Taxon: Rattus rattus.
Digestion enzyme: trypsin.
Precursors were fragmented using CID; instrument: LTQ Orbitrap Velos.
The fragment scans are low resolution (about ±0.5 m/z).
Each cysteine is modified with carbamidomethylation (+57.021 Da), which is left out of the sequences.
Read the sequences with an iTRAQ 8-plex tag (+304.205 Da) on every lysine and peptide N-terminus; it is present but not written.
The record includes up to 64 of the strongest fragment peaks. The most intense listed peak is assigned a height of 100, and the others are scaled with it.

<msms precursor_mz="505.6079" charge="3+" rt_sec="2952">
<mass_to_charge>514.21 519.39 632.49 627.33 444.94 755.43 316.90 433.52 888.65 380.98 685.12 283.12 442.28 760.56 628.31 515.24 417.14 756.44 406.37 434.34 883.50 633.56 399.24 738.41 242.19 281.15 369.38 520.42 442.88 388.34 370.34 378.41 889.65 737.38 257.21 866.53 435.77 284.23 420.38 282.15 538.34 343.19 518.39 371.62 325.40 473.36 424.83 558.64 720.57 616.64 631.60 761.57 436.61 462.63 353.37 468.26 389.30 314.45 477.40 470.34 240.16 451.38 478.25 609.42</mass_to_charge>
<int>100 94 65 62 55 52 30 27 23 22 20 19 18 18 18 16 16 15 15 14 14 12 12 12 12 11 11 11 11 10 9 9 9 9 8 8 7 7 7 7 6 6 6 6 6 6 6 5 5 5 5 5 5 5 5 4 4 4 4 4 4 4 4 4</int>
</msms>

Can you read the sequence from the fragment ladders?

A neutral mass of 1513.802 Da follows from the precursor at m/z 505.6079 with charge 3+.

y-ion ladder, read starting at the C-terminus, from H2O plus a proton (19.018):
y 399.24: +380.22 = an open gap
y 514.21: +114.97 = D
y 627.33: +113.12 = L/I
y 755.43: +128.10 = Q
y 883.50: +128.07 = Q
Remainder from the last y ion to MH+: 631.31 = an open gap

Take a proton (1.007) as the start and read the b series from the N-terminus:
b1 406.37: +405.36 = T with the terminal +304.21
b2 519.39: +113.02 = L/I
b3 632.49: +113.10 = L/I
b4 760.56: +128.07 = Q
b5 888.65: +128.09 = Q

These steps get as far as TLLQQLD<gap 380.22>, leaving the gaps open. Read L as L or I.

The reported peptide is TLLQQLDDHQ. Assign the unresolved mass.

Gap 380.22 -> DHQ (380.144)
Total: 1513.804 Da calculated, 1513.802 Da from the precursor.

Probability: 0.99
Assignments:
y3 +DHQ 399.24
y4 +D 514.21
y5 +L 627.33
y5^2+ 314.45
y6 +Q 755.43
y7 +Q 883.50
y7^2+ 442.28
b1 +T 406.37
b2 +L 519.39
b3 +L 632.49
b4 +Q 760.56
b5 +Q 888.65
b5^2+ 444.94
b9^2+ 685.12
y6-H2O 737.38
y6-NH3 738.41
y6-H2O^2+ 369.38
y6^2+ or a1 378.41
y4 isotope 515.24
b2 isotope 520.42
y5 isotope 628.31
b3 isotope 633.56
y6 isotope 756.44
b4 isotope 761.57
b5 isotope 889.65